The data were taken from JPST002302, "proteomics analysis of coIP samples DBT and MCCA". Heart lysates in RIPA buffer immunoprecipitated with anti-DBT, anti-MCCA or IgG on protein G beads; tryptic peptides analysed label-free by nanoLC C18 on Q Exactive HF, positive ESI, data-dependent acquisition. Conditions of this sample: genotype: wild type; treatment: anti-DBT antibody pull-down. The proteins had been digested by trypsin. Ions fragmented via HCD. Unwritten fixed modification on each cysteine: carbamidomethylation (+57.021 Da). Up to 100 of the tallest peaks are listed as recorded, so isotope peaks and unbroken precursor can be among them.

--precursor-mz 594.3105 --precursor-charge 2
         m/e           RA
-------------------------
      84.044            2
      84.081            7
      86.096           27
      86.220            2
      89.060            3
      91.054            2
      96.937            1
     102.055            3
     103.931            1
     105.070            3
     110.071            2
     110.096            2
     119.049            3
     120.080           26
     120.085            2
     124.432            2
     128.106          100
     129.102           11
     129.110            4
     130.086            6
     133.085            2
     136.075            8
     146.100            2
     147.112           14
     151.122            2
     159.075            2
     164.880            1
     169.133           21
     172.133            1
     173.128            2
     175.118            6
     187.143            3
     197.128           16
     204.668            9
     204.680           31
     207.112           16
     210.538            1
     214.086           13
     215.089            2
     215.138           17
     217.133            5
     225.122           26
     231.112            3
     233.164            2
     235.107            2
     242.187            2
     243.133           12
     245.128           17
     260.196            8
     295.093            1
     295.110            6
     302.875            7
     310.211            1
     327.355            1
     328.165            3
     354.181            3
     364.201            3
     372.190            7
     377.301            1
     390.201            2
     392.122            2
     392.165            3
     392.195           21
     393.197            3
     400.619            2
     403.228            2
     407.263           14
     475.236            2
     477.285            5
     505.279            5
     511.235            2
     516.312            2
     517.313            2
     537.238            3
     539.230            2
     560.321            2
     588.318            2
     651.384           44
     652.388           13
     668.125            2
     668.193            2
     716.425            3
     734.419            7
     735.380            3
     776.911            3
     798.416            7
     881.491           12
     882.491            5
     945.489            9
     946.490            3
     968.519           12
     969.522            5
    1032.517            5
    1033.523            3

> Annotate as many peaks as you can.
147.112 is y1 +K, 260.196 is y2 +L, 407.263 is y3 +F, 651.384 is y5 +PF, 798.416 is y6 +M[Oxidation], 945.489 is y7 +F, 1032.517 is y8 +S, 243.133 is b2 +[Acetyl]-LS, 390.201 is b3 +F, 537.238 is b4 +M[Oxidation], 129.102 is y1-18, 130.086 is y1-17, 242.187 is y2-18, 734.419 is y6-64, 881.491 is y7-64, 968.519 is y8-64, 225.122 is b2-18, 372.190 is b3-18, 128.106 is a1, 215.138 is a2, 207.112 is int SF-28, 217.133 is int PF-28, 235.107 is int SF, 245.128 is int PF, 295.110 is int FM[Oxidation], 392.165 is int FM[Oxidation]P, 392.195 is int PFF, 505.279 is int PFFL, 539.230 is int FM[Oxidation]PF, 84.081 is immonium K-17, 86.096 is immonium L/I, 120.080 is immonium F, 129.110 is a1+i, 393.197 is int PFF+i, 652.388 is y5+i, 882.491 is y7-64+i, 946.490 is y7+i, 969.522 is y8-64+i, 1033.523 is y8+i

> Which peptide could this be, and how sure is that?
[Acetyl]-LSFM[Oxidation]PFFLK
How sure: 0.90

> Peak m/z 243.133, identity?
m/z 243.133 represents b2, namely the first 2 residues (LS), charge 1+.